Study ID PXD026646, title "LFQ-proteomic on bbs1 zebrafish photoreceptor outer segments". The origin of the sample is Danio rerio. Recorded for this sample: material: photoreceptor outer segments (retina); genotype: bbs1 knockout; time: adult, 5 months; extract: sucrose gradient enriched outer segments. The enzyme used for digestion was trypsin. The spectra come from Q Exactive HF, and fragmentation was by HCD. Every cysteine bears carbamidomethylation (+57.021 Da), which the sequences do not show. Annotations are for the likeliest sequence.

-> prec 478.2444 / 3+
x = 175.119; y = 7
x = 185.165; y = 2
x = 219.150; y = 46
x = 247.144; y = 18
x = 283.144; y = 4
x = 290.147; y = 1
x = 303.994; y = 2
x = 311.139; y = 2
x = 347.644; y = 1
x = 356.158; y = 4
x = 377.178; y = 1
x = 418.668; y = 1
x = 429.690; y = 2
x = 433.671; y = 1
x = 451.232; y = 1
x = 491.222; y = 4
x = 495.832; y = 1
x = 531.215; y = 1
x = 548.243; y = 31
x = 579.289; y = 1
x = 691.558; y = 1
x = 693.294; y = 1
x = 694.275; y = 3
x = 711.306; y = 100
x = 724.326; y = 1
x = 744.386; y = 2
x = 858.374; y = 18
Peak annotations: {"b4": 451.232, "b5": 579.289, "b5(2+)": 290.147, "y6-NH3": 724.326}
Proposed sequence: HAELQLQEAHEK - low
Observed mass: 1431.711 Da